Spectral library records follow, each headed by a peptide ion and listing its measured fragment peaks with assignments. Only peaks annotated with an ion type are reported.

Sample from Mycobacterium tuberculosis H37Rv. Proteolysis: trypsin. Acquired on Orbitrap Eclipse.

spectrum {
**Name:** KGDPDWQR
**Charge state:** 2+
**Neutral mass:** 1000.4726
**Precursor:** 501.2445
m/z,相対強度,帰属
112.087,55,imm R-NH3
158.093,91,y_1-NH3
175.119,461,y_1
284.127,97,b_3-NH3
301.153,195,b_3
489.261,305,y_3
492.236,60,p-H2O 2+
701.345,1000,y_5
816.378,110,y_6
873.398,255,y_7
}
Est. probability: 99%

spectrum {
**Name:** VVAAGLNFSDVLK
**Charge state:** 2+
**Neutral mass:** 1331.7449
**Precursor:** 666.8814
m/z,相対強度,帰属
120.081,265,imm F
143.118,89,internal VA-CO
171.113,95,internal VA
171.149,907,a_2
199.144,572,b_2
200.103,132,internal AAG
242.150,132,internal VAA
260.197,94,y_2
270.182,348,b_3
299.172,100,internal VAAG
561.326,189,y_5
708.393,237,y_6
822.437,489,y_7
935.518,153,y_8
992.540,661,y_9
1063.580,476,y_10
1134.615,1000,y_11
}
Est. probability: 99%

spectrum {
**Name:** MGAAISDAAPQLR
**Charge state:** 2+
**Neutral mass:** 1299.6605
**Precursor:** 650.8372
m/z,相対強度,帰属
141.102,99,internal AP-CO
169.097,70,internal AP
175.119,99,y_1
189.068,88,b_2
200.103,52,internal GAA
226.117,44,internal PQ
260.106,285,b_3
303.149,96,a_4
331.144,259,b_4
496.289,49,y_4-NH3
513.315,186,y_4
584.350,86,y_5
655.387,279,y_6
770.417,201,y_7
857.447,1000,y_8
970.528,256,y_9
1041.561,138,y_10
}
Est. probability: 99%

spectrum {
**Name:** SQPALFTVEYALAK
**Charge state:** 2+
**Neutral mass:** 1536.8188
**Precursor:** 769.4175
m/z,相対強度,帰属
120.081,174,imm F
130.086,248,y_1-NH3
136.076,332,imm Y
147.112,334,y_1
199.072,177,b_2-NH3
216.098,785,b_2
282.181,691,internal PAL
330.168,223,internal TVE
429.254,175,internal PALF
661.873,379,y_12 2+
662.377,578,y_12 2+ iso1
694.376,267,y_6
793.448,259,y_7
894.496,878,y_8
1041.563,1000,y_9
1154.642,496,y_10
1155.649,529,y_10 iso1
1225.692,240,y_11
1322.739,855,y_12
1323.739,918,y_12 iso1
}
Est. probability: 99%

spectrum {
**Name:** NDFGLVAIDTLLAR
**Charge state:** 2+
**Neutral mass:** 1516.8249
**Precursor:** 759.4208
m/z,相対強度,帰属
120.081,114,imm F
175.119,53,y_1
202.082,57,a_2
205.097,31,internal FG
212.067,29,b_2-H2O
230.077,190,b_2
235.108,23,internal DF-CO
246.156,38,y_2
263.103,14,internal DF
318.182,58,internal FGL
320.125,59,internal DFG
359.136,28,b_3-H2O
359.241,43,y_3
360.120,47,b_3-NH3
377.146,188,b_3
416.158,23,b_4-H2O
417.142,99,b_4-NH3
433.211,29,internal DFGL
434.168,211,b_4
472.327,20,y_4
519.257,88,a_5
529.241,20,b_5-H2O
530.226,72,b_5-NH3
547.253,122,b_5
573.373,201,y_5
629.296,22,b_6-NH3
646.322,36,b_6
688.400,200,y_6
700.333,24,b_7-NH3
717.362,17,b_7
801.484,320,y_7
854.511,19,y_8-H2O
872.520,1000,y_8
953.582,14,y_9-H2O
971.590,833,y_9
1084.672,149,y_10
1141.694,476,y_11
1288.762,99,y_12
}
Est. probability: 99%

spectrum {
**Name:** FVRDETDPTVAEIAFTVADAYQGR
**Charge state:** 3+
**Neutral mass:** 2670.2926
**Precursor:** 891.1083
m/z,相対強度,帰属
120.081,219,imm F
175.119,366,y_1
232.140,300,y_2
286.139,181,internal VAD
522.246,323,b_9-H2O 2+
523.263,279,y_4
571.778,324,b_10-H2O 2+
580.785,282,b_10 2+
594.302,687,y_5
607.297,218,b_11-H2O 2+
611.341,149,internal PTVAEI
616.304,357,b_11 2+
680.823,518,b_12 2+
709.327,387,y_6
780.367,1000,y_7
863.391,710,b_7
879.433,647,y_8
962.476,155,y_18 2+
980.483,744,y_9
1043.476,229,b_9-H2O
1061.503,348,b_9
1127.546,897,y_10
1156.570,168,b_21 2+
1160.557,295,b_10
1198.587,574,y_11
1231.597,268,b_11
1360.637,510,b_12
}
Est. probability: 99%